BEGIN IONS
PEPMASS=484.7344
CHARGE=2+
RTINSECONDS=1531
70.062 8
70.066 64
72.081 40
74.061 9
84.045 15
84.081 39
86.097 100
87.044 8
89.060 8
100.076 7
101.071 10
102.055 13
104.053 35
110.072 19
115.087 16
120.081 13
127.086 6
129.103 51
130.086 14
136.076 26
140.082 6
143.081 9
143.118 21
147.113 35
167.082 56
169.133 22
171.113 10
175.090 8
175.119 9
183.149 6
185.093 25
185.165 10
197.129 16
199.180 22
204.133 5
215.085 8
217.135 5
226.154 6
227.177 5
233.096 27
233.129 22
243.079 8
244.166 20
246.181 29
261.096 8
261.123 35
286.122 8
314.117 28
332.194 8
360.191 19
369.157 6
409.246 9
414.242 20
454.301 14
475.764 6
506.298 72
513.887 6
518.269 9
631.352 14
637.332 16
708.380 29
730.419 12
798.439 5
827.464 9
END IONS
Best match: EMAMPYVK 0.99
Modifications: none | Formula: C43H69N9O12S2 | Theoretical neutral mass: 967.4507 Da | Precursor error: +3.6 ppm | Intensity explained: 46% | Cleavages seen: 6 of 7 | Protein's organism: Anaerostipes caccae | Residues whose order the peaks leave open: E1-M2
Assigned peaks:
m/z 506.298: y4
m/z 70.066: imm P
m/z 129.103: y1-H2O
m/z 72.081: imm V
m/z 84.081: imm K-NH3
m/z 147.113: y1
m/z 104.053: imm M
m/z 708.380: y6
m/z 246.181: y2
m/z 314.117: b3-H2O
m/z 233.096: a2
m/z 136.076: imm Y
m/z 360.191: internal PYV
m/z 637.332: y5
m/z 84.045: imm E-H2O
m/z 130.086: y1-NH3
m/z 102.055: a1
m/z 409.246: y3
m/z 243.079: b2-H2O

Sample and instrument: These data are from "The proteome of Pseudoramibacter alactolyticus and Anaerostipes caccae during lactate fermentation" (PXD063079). The study covers Anaerostipes caccae and Pseudoramibacter alactolyticus. Sample conditions: material: cells; time: mid-exponential phase. The digesting enzyme was trypsin. MS2 spectra: HCD, acquired on Q Exactive.